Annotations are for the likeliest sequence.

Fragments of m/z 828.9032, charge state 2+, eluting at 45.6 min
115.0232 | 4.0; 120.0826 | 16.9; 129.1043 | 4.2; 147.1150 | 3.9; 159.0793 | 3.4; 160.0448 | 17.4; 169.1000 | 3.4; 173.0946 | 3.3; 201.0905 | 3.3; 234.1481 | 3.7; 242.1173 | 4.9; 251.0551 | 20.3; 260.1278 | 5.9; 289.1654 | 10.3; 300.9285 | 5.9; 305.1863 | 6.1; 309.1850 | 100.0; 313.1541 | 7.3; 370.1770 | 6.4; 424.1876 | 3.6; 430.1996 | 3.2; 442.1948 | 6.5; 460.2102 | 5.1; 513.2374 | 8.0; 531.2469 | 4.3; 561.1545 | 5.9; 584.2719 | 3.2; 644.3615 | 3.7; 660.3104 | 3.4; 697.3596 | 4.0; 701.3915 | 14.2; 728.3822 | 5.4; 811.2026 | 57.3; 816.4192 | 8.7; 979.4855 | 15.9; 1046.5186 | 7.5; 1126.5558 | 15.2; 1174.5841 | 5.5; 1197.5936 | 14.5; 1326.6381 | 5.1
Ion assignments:
ion	m/z
y1 +K	147.1150
y2 +S	234.1481
y3 +A	305.1863
y7	701.3915
y8 +D	816.4192
y9 +Y	979.4855
y10 +F	1126.5558
y11 +A	1197.5936
y12 +E	1326.6381
b2 +TG	159.0793
b3 +T	260.1278
b5 +AE	460.2102
b6 +A	531.2469
y1-H2O	129.1043
b3-H2O	242.1173
b4-H2O	313.1541
b5-H2O	442.1948
b6-H2O	513.2374
b7-H2O	660.3104
immonium F	120.0826
Possible identities:
#1 TGTAEAFYDGPLEASK: 0.99
PTMs: none | Precursor error: +14.5 ppm | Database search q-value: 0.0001

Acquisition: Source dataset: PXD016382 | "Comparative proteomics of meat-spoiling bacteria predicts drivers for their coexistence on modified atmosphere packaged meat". Experimental condition: material: bacterial cells; medium: meat simulation medium; time: exponential growth phase. The proteins had been digested by trypsin. Measured on Q Exactive HF-X (HCD).